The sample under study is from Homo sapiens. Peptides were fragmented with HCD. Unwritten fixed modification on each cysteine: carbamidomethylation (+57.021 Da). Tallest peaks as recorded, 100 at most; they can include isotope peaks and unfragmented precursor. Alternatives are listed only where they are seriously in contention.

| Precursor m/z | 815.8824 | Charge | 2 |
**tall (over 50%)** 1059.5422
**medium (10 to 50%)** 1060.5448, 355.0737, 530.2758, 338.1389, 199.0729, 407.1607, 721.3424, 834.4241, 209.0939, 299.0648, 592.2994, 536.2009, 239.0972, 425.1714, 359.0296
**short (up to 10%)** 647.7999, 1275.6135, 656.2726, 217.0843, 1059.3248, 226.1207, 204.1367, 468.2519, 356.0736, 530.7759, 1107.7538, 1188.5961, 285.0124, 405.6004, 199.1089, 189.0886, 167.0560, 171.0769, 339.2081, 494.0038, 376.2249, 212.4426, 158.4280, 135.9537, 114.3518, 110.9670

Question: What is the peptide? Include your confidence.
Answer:
1. EPESEPQLESETAGK (confidence 0.99)

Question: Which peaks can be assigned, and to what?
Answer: y10 at 1059.54; y10 isotope at 1060.54; y10²⁺ at 530.28; b3-H2O at 338.14; int. ES-H2O at 199.07; y7 at 721.34; y8 at 834.42; b2-H2O at 209.09; y6 at 592.30; b4-H2O at 425.17; y12 at 1275.61; int. ES at 217.08; int. PQ at 226.12; y2 at 204.14; int. EPQL at 468.25; y10²⁺ isotope at 530.78; y11 at 1188.60; a2 at 199.11; int. ES-CO at 189.09; int. PQL at 339.21; y4 at 376.22

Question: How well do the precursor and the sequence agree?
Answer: The calculated m/z is 815.8758, so the error is +8.1 ppm.

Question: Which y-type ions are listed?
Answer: y2, y4, y6, y7, y8, y10, y11 and y12.

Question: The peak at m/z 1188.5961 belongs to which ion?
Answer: You are looking at y11 at m/z 1188.5961, which corresponds to the last 11 residues (EPQLESETAGK), charge 1+.